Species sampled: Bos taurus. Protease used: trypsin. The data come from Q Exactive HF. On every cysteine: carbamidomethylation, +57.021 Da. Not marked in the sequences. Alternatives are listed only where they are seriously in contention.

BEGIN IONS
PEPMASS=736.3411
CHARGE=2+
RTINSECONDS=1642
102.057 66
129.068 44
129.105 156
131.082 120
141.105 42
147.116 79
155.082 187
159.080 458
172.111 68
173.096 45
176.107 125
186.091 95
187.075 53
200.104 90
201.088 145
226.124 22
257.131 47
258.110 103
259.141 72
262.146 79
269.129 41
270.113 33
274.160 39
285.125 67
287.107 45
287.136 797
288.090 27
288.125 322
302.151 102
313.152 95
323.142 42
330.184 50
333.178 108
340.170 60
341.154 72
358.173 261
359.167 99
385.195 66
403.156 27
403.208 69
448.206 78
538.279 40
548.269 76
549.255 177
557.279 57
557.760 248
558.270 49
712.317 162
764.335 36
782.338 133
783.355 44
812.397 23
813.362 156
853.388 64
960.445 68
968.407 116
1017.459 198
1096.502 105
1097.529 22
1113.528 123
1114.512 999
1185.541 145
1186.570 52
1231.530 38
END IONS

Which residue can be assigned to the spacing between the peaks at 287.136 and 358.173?
A gap of 71.037 fits alanine (A), residue mass 71.037.

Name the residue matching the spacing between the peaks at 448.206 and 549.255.
The gap comes to 101.049. The residue that fits is threonine (T), residue mass 101.048.

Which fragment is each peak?
y1 147.116 | y2 262.146 | y3 333.178 | y4 448.206 | y5 549.255 | y6 712.317 | y7 813.362 | y8 960.445 | y9 1017.459 | y10 1114.512 | y10 2+ 557.760 | y11 1185.541 | b2 159.080 | b3 287.136 | b4 358.173 | y1-H2O 129.105 | y10-H2O 1096.502 | b3-H2O 269.129 | b3-NH3 270.113 | b4-H2O 340.170 | b4-NH3 341.154 | a2 131.082 | a3 259.141 | int(PG) 155.082 | int(QA) 200.104 | int(PGF) 302.151

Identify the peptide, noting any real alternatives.
TGQAPGFTYTDAN[+0.9840]K
How sure: 0.99
Could also be: -

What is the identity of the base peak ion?
The ion observed at m/z 1114.512 is y10. It represents the last 10 residues (PGFTYTDANK), charge 1+.

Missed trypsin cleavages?
Zero.